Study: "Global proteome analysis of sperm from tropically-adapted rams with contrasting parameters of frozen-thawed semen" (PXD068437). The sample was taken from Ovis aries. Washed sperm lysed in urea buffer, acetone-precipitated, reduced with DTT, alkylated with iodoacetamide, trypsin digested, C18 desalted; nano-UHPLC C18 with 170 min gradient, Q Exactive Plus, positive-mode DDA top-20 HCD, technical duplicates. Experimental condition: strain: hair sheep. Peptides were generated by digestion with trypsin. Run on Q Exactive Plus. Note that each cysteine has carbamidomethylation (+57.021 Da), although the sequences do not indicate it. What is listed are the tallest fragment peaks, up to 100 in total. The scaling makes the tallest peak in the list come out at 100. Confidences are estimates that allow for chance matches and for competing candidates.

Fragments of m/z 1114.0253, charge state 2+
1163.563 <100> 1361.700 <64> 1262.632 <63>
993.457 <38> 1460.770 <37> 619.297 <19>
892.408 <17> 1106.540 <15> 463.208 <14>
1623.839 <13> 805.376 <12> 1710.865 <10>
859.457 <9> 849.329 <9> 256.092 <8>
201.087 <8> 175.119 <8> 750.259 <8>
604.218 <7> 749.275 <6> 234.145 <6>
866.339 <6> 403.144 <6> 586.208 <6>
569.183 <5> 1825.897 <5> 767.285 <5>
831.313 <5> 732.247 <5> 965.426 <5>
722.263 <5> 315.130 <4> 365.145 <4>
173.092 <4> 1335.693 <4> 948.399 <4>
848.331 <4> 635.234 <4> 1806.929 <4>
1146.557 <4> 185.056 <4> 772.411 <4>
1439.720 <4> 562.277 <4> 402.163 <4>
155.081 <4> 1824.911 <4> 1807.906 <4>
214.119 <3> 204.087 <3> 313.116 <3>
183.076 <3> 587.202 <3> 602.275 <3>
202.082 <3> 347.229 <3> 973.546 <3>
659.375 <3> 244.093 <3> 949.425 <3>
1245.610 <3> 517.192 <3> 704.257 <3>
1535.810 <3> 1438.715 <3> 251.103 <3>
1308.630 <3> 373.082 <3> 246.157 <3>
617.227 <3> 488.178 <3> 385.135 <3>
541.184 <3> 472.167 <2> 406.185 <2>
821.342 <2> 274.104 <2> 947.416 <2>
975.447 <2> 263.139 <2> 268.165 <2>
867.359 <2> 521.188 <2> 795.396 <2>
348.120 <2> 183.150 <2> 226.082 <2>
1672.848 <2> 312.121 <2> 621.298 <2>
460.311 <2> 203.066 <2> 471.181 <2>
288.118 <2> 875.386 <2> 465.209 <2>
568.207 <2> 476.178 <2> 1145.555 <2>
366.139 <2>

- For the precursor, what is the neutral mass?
  The expression (m/z − 1.00728) × 2 evaluates to 2226.036 Da.

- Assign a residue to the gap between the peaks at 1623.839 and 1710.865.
  For a gap of 87.026, the match is serine (S), with residue mass 87.032.

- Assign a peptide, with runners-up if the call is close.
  {"DSAENSYVVVGITSWGVGCAR": "almost certain"}

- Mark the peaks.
  y11	1163.56
y13	1361.70
y12	1262.63
y9	993.46
y14	1460.77
y6	619.30
y8	892.41
y10	1106.54
y4	463.21
y15	1623.84
y7	805.38
y16	1710.87
b8-NH3	849.33
b3-H2O	256.09
int. AE	201.09
y1	175.12
b7-NH3	750.26
b6	604.22
b7-H2O	749.28
b4	403.14
b6-H2O	586.21
b7	767.29
b9	965.43
int. AEN	315.13
int. NSY	365.15
int. AE-CO	173.09
b9-NH3	948.40
b2-H2O	185.06
y5	562.28
int. SAEN	402.16
y17	1824.91
int. GVG	214.12
int. AE-H2O	183.08
y6-NH3	602.28
int. NS	202.08
int. EN	244.09
y12-NH3	1245.61
b5	517.19
int. SY	251.10
y2	246.16
b4-H2O	385.14
y3	406.19
b3	274.10
b9-H2O	947.42
y9-H2O	975.45
int. YV	263.14
int. EN-H2O	226.08
b2	203.07
int. SAE	288.12
y8-NH3	875.39
y11-H2O	1145.56

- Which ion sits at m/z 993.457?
  The m/z 993.457 peak is y9, meaning the last 9 residues (TSWGVGCAR), charge 1+.

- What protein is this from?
  Acrosin (ACR, Q9GL10), residues 246 to 266.

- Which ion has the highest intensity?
  Ion y11 is the peak at m/z 1163.563: the last 11 residues (GITSWGVGCAR), charge 1+.